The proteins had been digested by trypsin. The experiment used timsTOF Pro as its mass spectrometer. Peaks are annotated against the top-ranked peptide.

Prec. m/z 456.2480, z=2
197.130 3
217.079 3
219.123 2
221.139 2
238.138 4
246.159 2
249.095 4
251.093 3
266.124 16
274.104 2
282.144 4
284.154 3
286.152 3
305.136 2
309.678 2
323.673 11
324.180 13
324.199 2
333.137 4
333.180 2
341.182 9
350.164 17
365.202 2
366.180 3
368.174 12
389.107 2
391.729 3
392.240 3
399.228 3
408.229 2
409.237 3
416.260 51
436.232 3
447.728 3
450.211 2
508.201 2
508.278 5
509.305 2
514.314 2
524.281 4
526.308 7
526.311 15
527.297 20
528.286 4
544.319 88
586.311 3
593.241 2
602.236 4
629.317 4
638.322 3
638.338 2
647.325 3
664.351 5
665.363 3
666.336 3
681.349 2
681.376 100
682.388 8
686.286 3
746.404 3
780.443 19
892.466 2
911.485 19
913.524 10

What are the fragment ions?
266.124 HQ internal
350.164 b(3)-H2O
368.174 b(3)
416.260 y(4)
436.232 HQGL internal
447.728 parent-NH3(2+)
527.297 y(5)-NH3
544.319 y(5)
638.338 a(6)
664.351 y(6)-NH3
666.336 b(6)
681.376 y(6)
780.443 y(7)
911.485 parent

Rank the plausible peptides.
MVHQGLAR, probability 99%

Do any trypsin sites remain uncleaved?
Zero.

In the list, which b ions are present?
b3 and b6.

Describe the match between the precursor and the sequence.
+0.8 ppm, based on a calculated m/z of 456.2476.

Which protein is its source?
histidine kinase (CCNA_00665, A0A0H3C5B0), residues 343 to 350.